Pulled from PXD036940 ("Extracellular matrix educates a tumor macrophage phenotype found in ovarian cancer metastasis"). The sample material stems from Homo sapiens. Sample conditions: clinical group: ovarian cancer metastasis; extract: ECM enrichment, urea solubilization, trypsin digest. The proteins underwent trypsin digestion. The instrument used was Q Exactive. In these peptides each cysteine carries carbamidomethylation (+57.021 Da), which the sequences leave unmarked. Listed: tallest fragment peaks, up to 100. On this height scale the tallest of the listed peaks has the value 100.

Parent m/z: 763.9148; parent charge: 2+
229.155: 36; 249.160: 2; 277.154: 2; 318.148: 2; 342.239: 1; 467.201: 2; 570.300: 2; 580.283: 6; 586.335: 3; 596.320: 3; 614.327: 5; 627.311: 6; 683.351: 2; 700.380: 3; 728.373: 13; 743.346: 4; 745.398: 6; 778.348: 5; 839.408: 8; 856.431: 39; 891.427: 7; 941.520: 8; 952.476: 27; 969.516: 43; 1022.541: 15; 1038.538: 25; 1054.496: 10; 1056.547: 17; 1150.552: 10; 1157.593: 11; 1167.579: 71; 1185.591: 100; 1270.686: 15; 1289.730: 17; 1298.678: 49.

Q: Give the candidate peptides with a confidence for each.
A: LYLSHNQLSEIPL (99%)

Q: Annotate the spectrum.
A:
b_10: 1185.59
b_10-H2O: 1167.58
b_11: 1298.68
b_8: 969.52
b_7: 856.43
y_2: 229.16
b_9-H2O: 1038.54
b_9: 1056.55
a_11: 1270.69
b_6: 728.37
a_10: 1157.59
a_8: 941.52
b_7-NH3: 839.41
b_5: 614.33
a_5: 586.34
b_5-H2O: 596.32
a_6: 700.38
int(SHNQ): 467.20
b_2: 277.15
a_2: 249.16
y_3: 342.24